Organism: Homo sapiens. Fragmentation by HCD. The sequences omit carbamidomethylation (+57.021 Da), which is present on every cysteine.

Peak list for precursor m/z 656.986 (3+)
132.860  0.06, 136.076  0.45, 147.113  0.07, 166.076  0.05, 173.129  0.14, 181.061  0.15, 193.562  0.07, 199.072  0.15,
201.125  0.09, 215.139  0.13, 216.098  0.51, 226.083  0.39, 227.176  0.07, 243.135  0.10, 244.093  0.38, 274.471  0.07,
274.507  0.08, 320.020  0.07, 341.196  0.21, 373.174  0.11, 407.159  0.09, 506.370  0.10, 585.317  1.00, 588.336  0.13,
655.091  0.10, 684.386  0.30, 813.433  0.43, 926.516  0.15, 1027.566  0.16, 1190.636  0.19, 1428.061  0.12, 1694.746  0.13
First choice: NEYGDTVYTIEVPFHGK (prob. 99%)
PTMs: none
Theoretical neutral mass: 1967.9265 Da
Protein match: StAR-related lipid transfer protein 3 (STARD3, Q14849)
Protein positions: 265-281
Protein's organism: Homo sapiens
Order not fixed by the main ion series: N1-E2, G4-V7, P13-F14, H15-G16
Peak assignments: 585.317 = y5+ | 216.098 = a2+ | 136.076 = immonium Y | 813.433 = y7+ | 226.083 = b2-H2O+ | 244.093 = b2+ | 684.386 = y6+ | 341.196 = y3+ | 1190.636 = y10+ | 1027.566 = y9+ | 926.516 = y8+ | 173.129 = internal TV-CO | 215.139 = internal TI | 373.174 = internal GDTV | 243.135 = internal IE | 407.159 = b3+ | 201.125 = internal TV | 147.113 = y1+